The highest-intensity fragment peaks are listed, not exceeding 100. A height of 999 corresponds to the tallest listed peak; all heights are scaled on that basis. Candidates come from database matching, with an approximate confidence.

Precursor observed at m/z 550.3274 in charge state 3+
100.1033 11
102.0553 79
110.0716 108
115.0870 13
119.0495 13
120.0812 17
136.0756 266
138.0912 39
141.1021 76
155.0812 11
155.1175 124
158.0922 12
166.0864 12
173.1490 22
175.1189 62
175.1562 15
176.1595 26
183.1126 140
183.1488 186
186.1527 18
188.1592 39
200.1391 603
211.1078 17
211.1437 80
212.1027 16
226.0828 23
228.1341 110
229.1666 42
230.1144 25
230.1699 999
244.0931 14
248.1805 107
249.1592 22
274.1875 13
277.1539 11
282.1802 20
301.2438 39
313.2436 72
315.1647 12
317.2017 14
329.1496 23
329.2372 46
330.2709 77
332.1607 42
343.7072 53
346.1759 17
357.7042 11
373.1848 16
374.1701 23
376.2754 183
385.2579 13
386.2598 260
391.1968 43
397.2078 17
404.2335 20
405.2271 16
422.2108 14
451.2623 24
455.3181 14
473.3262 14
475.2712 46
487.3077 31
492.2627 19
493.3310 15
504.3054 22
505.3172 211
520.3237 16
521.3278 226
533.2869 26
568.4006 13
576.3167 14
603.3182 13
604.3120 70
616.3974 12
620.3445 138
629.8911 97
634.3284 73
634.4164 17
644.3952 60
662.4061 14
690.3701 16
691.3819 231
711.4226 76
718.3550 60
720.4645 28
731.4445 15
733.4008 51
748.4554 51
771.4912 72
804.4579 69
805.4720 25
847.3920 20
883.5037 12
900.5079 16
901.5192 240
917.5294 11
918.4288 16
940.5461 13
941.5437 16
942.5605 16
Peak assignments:
  376.2754 y1
  505.3172 y2
  620.3445 y3
  691.3819 y4
  804.4579 y5
  901.5192 y6
  451.2623 y6^2+
  629.8911 y7^2+
  711.4226 y8^2+
  228.1341 b2
  391.1968 b3
  748.4554 b4
  487.3077 y2-18
  603.3182 y3-17
  883.5037 y6-18
  211.1078 b2-17
  373.1848 b3-18
  374.1701 b3-17
  200.1391 a2
  720.4645 a4
  282.1802 int(PLA)
  397.2078 int(PLAD)
  568.4006 int(K[+229.1629]PL)
  102.0553 Imm-E
  136.0756 Imm-Y
  230.1699 whole tag
Peptide candidates:
1. NLYK[+229.1629]PLADEK[+229.1629]	near certain
PTMs: a TMT 6/10/11-plex tag on K4 and a TMT 6/10/11-plex tag on K10
Chemical formula: C70[13C]8H127N15[15N]2O21
Monoisotopic mass: 1647.9602 Da
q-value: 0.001
Precursor neutral mass: 1647.960 Da

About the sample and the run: Species of origin: Bos taurus. Experimental condition: material: serum. Proteolysis: trypsin. What were the spectra measured on? Q Exactive.